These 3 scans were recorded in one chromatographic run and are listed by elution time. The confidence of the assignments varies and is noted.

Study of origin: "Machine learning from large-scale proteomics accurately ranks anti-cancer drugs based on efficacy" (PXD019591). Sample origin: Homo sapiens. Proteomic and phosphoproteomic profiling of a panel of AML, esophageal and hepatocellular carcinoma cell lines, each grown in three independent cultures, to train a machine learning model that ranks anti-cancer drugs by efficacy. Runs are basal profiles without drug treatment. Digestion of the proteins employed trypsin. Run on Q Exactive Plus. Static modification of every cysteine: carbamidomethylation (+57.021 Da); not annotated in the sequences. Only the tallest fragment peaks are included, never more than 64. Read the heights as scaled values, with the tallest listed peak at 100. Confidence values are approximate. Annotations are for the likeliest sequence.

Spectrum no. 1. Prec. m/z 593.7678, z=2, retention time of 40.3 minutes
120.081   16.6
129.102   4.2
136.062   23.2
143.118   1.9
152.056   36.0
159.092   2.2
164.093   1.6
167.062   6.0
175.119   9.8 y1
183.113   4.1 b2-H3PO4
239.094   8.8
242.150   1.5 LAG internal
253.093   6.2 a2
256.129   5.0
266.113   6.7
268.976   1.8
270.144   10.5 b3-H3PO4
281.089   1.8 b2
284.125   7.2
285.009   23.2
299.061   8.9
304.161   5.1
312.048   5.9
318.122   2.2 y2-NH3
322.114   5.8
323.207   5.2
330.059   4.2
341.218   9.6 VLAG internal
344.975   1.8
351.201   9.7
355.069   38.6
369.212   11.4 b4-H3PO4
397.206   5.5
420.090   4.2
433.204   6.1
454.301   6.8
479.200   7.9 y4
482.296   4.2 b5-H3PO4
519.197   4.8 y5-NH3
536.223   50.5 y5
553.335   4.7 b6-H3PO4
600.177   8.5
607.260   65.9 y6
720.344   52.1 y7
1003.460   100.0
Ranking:
1. IS[Phospho]SVLAGGSCR (probable)

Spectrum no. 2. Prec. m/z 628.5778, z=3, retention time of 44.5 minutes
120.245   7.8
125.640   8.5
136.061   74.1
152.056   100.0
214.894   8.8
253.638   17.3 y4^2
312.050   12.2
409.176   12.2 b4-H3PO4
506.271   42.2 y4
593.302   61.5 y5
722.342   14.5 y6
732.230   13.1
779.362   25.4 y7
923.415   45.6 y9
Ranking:
1. T[Phospho]HSTS[Phospho]SSLGSGESPFSR (outside chance)
2. T[Phospho]HSTSS[Phospho]SLGSGESPFSR (outside chance)
3. T[Phospho]HSTSSS[Phospho]LGSGESPFSR (outside chance)
4. T[Phospho]HS[Phospho]TSSSLGSGESPFSR (outside chance)
Localization is not certain.

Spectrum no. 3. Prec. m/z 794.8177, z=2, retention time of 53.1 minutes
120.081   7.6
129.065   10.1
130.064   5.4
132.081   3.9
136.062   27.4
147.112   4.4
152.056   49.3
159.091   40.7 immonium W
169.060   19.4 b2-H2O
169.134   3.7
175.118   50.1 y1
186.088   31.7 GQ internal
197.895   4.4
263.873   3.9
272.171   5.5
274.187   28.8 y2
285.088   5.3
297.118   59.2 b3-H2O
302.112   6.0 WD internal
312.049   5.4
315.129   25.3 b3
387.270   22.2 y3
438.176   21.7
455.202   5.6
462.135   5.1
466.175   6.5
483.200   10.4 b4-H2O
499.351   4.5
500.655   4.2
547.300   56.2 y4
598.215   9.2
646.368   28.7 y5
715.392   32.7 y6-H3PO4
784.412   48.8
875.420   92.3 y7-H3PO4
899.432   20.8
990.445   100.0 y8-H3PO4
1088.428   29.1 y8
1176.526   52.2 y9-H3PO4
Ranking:
1. EGQWDCS[Phospho]VCLVR (secure)